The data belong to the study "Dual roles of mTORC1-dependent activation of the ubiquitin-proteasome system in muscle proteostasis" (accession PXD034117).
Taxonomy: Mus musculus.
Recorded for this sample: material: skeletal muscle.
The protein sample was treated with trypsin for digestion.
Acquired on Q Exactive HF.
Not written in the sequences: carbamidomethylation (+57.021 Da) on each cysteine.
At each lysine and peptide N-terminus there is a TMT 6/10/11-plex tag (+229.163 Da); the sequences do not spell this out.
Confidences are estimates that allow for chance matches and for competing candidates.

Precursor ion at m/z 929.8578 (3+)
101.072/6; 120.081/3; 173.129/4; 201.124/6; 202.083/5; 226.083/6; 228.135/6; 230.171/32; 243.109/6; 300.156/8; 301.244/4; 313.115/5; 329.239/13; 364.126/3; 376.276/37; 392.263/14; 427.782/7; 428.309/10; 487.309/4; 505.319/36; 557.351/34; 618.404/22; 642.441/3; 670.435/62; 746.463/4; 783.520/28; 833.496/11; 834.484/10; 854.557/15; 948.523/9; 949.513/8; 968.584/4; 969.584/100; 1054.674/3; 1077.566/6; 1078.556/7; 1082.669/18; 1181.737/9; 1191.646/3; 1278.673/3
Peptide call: VVELLADIVQNSSLEDSQIEK (confidence 0.99)
Formula: C116[13C]8H209N27[15N]2O42
Error: +7.1 ppm
Matched intensity: 87%
Bonds covered: 16 of 20
Taxon: Mus musculus
Neutral mass: 2786.552 Da
Peaks accounted for: b7 at 969.58 | b4 at 670.44 | y1 at 376.28 | y2 at 505.32 | b3 at 557.35 | intact tag at 230.17 | b5 at 783.52 | y3 at 618.40 | b8 at 1082.67 | b6 at 854.56 | b1 at 329.24 | y5 at 833.50 | b2 at 428.31 | y6 at 948.52 | b9 at 1181.74 | int. LAD at 300.16 | immonium Q at 101.07 | y7 at 1077.57 | int. VQ at 228.14 | int. SL at 201.12 | int. QN at 243.11 | int. NS at 202.08 | y2-18 at 487.31 | a1 at 301.24 | y4 at 746.46 | int. SL-28 at 173.13 | a8 at 1054.67 | a4 at 642.44